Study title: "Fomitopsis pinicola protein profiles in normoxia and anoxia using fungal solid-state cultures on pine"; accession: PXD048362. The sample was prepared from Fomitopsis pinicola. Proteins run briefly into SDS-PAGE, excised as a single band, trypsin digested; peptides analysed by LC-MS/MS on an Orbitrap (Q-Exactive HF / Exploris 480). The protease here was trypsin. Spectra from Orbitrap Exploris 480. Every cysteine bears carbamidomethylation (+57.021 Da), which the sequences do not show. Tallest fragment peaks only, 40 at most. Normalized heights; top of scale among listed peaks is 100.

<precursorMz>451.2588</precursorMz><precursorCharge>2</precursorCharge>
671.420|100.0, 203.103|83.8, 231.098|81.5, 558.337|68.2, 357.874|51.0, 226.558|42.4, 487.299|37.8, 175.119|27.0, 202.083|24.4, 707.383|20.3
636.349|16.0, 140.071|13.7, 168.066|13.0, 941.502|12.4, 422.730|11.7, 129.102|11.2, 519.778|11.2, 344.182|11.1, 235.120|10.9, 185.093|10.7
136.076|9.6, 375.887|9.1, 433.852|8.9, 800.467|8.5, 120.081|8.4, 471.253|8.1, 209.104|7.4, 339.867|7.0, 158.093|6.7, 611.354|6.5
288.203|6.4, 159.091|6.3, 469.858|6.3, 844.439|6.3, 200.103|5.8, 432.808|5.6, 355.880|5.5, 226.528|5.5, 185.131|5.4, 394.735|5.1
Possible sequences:
  TELAAQLR, probability 99%
Molecular formula: C38H68N12O13 | Theoretical neutral mass: 900.5029 Da | Error: +0.2 ppm | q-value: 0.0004 | Source protein: Fe2OG dioxygenase domain-containing protein (FOMPIDRAFT_1119271, S8FUY4) | Location: 42-49 | Neutral mass: 900.503 Da | Residues the ladder does not order: A5-Q6
What each peak is: 158.093 [y1-NH3] | 175.119 [y1] | 200.103 [int AQ] | 203.103 [a2] | 231.098 [b2] | 288.203 [y2] | 344.182 [b3] | 487.299 [y4] | 558.337 [y5] | 671.420 [y6] | 800.467 [y7]
Likely also present: SNIPPHAFGASVR, charge 3, m/z 451.57; its peaks: 202.083 [b2] | 636.349 [y6] | 707.383 [y7] | 844.439 [y8] | 941.502 [y9]